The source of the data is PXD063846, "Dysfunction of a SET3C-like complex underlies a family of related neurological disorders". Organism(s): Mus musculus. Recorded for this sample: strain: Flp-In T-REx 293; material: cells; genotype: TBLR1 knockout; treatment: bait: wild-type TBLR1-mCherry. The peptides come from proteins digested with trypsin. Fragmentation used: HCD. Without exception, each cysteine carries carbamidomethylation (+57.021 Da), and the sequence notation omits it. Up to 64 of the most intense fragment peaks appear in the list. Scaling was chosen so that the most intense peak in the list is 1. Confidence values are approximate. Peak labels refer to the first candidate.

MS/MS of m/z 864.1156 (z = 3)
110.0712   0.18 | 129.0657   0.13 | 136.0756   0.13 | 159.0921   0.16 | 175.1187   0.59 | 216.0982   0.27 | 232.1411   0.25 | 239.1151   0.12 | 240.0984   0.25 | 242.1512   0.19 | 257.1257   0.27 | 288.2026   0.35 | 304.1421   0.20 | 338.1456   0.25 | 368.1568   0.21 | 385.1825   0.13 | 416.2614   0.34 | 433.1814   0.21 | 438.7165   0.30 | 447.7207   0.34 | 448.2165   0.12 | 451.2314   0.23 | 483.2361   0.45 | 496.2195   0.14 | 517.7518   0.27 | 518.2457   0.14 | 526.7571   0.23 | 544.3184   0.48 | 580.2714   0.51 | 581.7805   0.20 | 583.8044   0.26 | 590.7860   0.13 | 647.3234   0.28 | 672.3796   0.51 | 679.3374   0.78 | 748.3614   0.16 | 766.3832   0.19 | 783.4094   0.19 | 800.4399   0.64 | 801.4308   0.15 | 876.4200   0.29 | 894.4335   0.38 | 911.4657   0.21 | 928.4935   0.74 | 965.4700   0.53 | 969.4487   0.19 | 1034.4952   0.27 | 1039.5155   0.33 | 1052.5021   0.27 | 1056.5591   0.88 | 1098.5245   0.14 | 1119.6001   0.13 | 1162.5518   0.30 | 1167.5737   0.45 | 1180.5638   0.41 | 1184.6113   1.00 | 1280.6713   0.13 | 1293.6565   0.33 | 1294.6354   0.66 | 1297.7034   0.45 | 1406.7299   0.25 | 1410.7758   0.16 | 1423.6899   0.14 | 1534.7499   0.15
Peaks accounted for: 175.1187 is y1 +R, 288.2026 is y2 +L, 416.2614 is y3 +Q, 544.3184 is y4 +Q, 672.3796 is y5 +Q, 800.4399 is y6 +Q, 928.4935 is y7 +Q, 1056.5591 is y8 +Q, 1184.6113 is y9 +Q, 1297.7034 is y10 +L, 1410.7758 is y11 +L, 338.1456 is b3 +(+26)-SSH, 451.2314 is b4 +L, 580.2714 is b5 +E, 679.3374 is b6 +V, 766.3832 is b7 +S, 894.4335 is b8 +Q, 447.7207 is b8^2, 965.4700 is b9 +A, 483.2361 is b9^2, 1052.5021 is b10 +S, 526.7571 is b10^2, 1180.5638 is b11 +Q, 590.7860 is b11^2, 1293.6565 is b12 +L, 647.3234 is b12^2, 1406.7299 is b13 +L, 783.4094 is y6-17, 911.4657 is y7-17, 1039.5155 is y8-17, 1167.5737 is y9-17, 1280.6713 is y10-17, 748.3614 is b7-18, 876.4200 is b8-18, 438.7165 is b8-18^2, 1034.4952 is b10-18, 517.7518 is b10-18^2, 518.2457 is b10-17^2, 1162.5518 is b11-18, 581.7805 is b11-18^2, 216.0982 is SQ internal, 242.1512 is QL internal, 257.1257 is QQ internal, 385.1825 is QQQ internal, 110.0712 is imm. H
Ranked matches:
1. (+26)-SSHLEVSQASQLLQQQQQQQLR, about even, 50%
Neutral mass: 2589.325 Da